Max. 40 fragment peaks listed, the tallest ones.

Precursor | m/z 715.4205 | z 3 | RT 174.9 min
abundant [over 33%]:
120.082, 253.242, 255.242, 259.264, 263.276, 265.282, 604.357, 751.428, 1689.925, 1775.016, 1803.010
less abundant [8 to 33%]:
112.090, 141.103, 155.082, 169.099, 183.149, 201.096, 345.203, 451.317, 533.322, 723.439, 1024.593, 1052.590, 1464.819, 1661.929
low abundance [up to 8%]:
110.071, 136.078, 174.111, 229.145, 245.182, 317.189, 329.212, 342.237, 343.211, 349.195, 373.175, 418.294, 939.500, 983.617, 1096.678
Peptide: [TMTpro]-LDAFPAELFRPGALPLL - secure, 99%
Mods: a TMTpro tag on the N-terminus; Chemical formula: C97[13C]7H163N21[15N]2O25; Backbone bonds with an ion: 10 of 16; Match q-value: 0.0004; Measured neutral mass: 2143.240 Da
Annotated peaks:
- a14, 1775.016
- immonium F, 120.082
- b13, 1689.925
- b14, 1803.010
- b4, 751.428
- b3, 604.357
- b2, 533.322
- a13, 1661.929
- b10, 1464.819
- y10, 1096.678
- y9, 983.617
- b1, 418.294
- y3, 342.237
- y2, 245.182

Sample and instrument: Sample from Cricetulus griseus. Experimental condition: run type: fraction series; strain: CHO-K1 GS; material: cells; extract: tryptic peptides, high pH reversed-phase fraction; fraction: fraction 4. The peptides come from proteins digested with trypsin. Instrument for these spectra: timsTOF Pro.